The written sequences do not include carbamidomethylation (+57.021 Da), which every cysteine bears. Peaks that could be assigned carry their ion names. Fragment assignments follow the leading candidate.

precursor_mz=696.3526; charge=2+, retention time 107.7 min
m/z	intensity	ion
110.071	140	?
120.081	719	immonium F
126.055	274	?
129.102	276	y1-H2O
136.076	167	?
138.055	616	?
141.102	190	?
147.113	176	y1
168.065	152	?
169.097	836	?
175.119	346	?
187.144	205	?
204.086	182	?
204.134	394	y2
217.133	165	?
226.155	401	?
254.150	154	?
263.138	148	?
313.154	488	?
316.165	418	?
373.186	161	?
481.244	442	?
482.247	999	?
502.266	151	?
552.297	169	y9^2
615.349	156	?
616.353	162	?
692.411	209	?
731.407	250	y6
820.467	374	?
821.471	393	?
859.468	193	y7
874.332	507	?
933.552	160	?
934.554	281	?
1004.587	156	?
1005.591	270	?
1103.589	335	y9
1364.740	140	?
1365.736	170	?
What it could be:
1. SSNPFQWDLIGK 0.85
2. another sequence or form 0.15
Molecular formula: C64H94N16O19
Calculated mass: 1390.6881 Da
Share of listed intensity explained: 21%
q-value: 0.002
Protein: Retinal-specific phospholipid-transporting ATPase ABCA4 (ABCA4, F1MWM0)
Position in protein: 1864-1875
Taxon: Bos taurus
Precursor neutral mass: 1390.691 Da
Cleavage: one end was not made by the enzyme
Residues the ladder does not order: S1-N3, P4-F5, W7-I10

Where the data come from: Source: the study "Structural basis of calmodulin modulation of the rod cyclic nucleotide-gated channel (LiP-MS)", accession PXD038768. Sample from Bos taurus. Conditions of this sample: material: rod outer segment membranes. Digestion protease: trypsin. Measured on Orbitrap Exploris 480 (HCD).